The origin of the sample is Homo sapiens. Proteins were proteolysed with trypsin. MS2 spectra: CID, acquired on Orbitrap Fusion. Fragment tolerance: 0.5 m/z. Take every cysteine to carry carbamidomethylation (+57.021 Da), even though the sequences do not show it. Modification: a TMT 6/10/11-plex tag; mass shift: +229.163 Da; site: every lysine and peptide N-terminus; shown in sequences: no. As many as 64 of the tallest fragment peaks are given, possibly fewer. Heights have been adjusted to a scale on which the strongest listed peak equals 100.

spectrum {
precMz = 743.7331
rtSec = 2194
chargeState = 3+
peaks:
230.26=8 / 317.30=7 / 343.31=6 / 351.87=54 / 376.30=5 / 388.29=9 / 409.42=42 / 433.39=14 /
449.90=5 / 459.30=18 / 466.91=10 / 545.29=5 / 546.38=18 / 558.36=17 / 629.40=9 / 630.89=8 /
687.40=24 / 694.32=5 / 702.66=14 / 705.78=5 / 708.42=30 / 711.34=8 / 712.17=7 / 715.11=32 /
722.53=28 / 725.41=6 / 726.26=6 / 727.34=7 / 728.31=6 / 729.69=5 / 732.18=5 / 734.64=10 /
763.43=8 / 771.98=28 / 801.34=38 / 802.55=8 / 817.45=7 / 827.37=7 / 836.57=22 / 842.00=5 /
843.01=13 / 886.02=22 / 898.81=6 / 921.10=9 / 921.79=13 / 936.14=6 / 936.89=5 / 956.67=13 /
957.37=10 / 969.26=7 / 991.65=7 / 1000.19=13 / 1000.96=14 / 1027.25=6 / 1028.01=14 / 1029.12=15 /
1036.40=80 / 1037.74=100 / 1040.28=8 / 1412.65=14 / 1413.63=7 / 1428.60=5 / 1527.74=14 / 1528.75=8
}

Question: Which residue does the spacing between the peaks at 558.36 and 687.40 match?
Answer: The gap equals 129.04 and corresponds to glutamate (E), which has a residue mass of 129.04.

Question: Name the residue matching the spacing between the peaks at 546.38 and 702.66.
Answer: Observed 156.28, residue mass 156.10, matched to arginine (R).

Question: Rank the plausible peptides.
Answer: SAAVENPAAQEDDRLGK (high)

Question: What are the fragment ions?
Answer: 230.26 b3(2+), 317.30 b1, 351.87 y4(2+), 376.30 y1, 388.29 b2, 409.42 y5(2+), 433.39 y2, 459.30 b3, 466.91 y6(2+), 546.38 y3, 558.36 b4, 630.89 y9(2+), 687.40 b5, 702.66 y4, 715.11 y11(2+), 771.98 y12(2+), 801.34 b6, 817.45 y5, 827.37 y13-H2O(2+), 836.57 y13(2+), 886.02 y14(2+), 921.79 y15(2+), 957.37 y16(2+), 1412.65 b12, 1413.63 b12+i, 1527.74 b13, 1528.75 b13+i

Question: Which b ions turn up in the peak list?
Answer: b1, b2, b3, b4, b5, b6, b12 and b13.

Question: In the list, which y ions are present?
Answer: y1, y2, y3, y4, y5, y6, y9, y11, y12, y13, y14, y15 and y16.

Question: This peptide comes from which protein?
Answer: Zinc finger protein 618 (ZNF618, Q5T7W0), residues 855 to 871.